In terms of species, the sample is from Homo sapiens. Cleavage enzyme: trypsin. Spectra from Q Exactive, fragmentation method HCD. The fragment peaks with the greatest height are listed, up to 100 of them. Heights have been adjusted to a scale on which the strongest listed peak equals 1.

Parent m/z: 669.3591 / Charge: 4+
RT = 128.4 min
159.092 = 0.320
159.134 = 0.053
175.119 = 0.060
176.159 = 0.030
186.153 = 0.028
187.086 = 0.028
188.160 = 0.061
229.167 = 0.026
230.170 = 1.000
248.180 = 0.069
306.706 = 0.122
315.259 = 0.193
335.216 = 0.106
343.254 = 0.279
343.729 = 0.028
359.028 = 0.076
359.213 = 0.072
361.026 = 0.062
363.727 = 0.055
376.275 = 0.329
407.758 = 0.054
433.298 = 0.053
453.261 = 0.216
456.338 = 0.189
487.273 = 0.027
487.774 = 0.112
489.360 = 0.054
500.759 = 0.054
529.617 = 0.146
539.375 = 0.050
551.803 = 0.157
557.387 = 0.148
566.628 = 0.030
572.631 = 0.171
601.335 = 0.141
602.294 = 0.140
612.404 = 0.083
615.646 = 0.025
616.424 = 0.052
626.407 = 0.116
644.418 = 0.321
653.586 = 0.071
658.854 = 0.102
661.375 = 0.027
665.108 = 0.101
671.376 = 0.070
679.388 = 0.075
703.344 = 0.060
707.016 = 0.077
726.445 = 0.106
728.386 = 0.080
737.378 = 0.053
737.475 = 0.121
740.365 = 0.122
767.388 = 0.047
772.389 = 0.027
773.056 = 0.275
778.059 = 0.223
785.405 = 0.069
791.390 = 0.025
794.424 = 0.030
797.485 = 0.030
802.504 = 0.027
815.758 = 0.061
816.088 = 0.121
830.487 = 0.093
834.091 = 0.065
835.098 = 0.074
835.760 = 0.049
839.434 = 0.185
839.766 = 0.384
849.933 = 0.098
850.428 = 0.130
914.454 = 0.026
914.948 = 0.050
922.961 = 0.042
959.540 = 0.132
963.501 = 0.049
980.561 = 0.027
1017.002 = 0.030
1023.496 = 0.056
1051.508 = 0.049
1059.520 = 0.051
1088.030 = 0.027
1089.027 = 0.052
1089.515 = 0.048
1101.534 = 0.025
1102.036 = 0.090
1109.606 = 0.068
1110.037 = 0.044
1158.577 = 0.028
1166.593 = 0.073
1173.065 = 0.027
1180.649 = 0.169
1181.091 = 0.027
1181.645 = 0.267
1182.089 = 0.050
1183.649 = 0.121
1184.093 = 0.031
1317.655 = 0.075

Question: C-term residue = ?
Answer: K, lysine.

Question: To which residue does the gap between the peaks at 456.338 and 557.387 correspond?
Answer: The distance between the peaks is 101.049, which fits the residue mass of threonine (T), 101.048.

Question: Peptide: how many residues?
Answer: Number of residues: 19.

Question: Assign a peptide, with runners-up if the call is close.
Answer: (+229.16)-ILTSWEENDRVQC(+57.02)AGGPRK(+229.16)
Confidence: very high, 99%
Competing matches: none found

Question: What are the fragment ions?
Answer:
159.09	immonium W
230.17	whole tag
306.71	y3-NH3(2+)
315.26	a1
335.22	y4-NH3(2+)
343.25	b1
343.73	y4(2+)
363.73	y5-NH3(2+)
376.28	y1
407.76	y6(2+)
453.26	y10(3+)
456.34	b2
487.77	y7(2+)
529.62	y12(3+)
539.38	b3-H2O
551.80	y8(2+)
557.39	b3
572.63	y13(3+)
601.34	y9(2+)
612.40	y3-NH3
615.65	y14(3+)
616.42	a4
626.41	b4-H2O
644.42	b4
665.11	precursor-NH3(4+)
679.39	y10(2+)
726.45	y5-NH3
737.38	b10(2+)
740.37	y17(3+)
778.06	y18(3+)
785.41	y12-NH3(2+)
797.49	y6-NH3
849.93	y13-NH3(2+)
850.43	y13-NH3(2+)+i
914.45	y14-NH3(2+)
914.95	y14-NH3(2+)+i
922.96	y14(2+)
959.54	b6
1023.50	b16(2+)
1059.52	y16(2+)
1101.53	y17-NH3(2+)
1110.04	y17(2+)
1166.59	y18(2+)
1317.66	b9

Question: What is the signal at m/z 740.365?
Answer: For m/z 740.365, the assignment is y17(3+): the last 17 residues (TSWEENDRVQCAGGPRK), charge 3+.

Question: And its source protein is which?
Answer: Serine/threonine-protein phosphatase 6 regulatory subunit 1 (PPP6R1, Q9UPN7), residues 443 to 461.